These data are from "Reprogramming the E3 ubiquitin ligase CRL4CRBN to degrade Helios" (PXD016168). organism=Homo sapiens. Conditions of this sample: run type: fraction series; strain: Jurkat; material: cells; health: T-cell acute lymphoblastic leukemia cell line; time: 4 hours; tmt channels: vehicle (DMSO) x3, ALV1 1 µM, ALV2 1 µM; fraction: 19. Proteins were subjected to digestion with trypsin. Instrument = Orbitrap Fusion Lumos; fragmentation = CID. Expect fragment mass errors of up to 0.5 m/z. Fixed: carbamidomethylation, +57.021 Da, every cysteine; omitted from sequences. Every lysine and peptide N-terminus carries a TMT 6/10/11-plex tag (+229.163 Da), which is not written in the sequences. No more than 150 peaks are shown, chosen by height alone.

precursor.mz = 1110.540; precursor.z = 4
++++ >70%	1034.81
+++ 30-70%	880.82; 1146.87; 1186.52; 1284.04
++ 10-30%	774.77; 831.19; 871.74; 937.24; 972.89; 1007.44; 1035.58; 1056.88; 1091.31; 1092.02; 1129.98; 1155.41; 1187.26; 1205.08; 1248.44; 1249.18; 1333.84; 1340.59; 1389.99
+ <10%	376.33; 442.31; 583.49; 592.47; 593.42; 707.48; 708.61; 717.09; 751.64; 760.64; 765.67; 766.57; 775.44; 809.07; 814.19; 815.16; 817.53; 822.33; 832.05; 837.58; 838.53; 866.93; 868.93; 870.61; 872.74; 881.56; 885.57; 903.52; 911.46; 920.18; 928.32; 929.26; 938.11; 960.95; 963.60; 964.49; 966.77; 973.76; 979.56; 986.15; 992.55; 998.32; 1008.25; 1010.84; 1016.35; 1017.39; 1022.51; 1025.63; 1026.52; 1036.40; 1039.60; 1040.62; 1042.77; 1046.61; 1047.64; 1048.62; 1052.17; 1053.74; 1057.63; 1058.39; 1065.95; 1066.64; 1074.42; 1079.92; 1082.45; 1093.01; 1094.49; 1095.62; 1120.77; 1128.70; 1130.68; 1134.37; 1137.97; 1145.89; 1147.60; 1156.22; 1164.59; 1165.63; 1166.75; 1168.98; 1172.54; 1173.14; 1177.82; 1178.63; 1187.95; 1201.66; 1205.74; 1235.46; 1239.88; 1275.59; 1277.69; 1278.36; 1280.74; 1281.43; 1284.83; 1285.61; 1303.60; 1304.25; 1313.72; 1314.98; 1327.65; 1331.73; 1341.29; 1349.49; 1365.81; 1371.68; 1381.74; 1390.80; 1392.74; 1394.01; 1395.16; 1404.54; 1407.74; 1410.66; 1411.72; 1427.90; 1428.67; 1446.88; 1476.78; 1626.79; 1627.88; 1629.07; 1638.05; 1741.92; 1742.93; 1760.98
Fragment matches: 376.33 y_1 | 592.47 y_3 | 593.42 y_3 iso1 | 707.48 y_4 | 774.77 b_12^2+ | 814.19 y_12^2+ | 871.74 y_13^2+ | 880.82 b_14^2+ | 972.89 b_16^2+ | 1007.44 y_6 | 1008.25 y_6 iso1 | 1034.81 y_16^2+ | 1091.31 y_17^2+ or y_27^3+ | 1094.49 y_7 | 1095.62 y_7 iso1 | 1129.98 b_19^2+ | 1147.60 y_8-18 | 1155.41 y_18^2+ | 1165.63 y_8 | 1186.52 b_20^2+ | 1248.44 y_20^2+ | 1284.04 y_21^2+ | 1340.59 y_22^2+ or b_23-18^2+ | 1389.99 y_23^2+ | 1626.79 y_12 | 1760.98 b_14
Putative IDs:
1) VLGTHTSDEQNHLVIASVQLPNDDAQFDASHYDSEK (prob. 90%)
Cleavages seen: 16 of 35
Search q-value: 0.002
From protein: Histone-binding protein RBBP4 (RBBP4, Q09028)
Position in protein: 67-102
Protein's organism: Homo sapiens
Precursor neutral mass: 4438.131 Da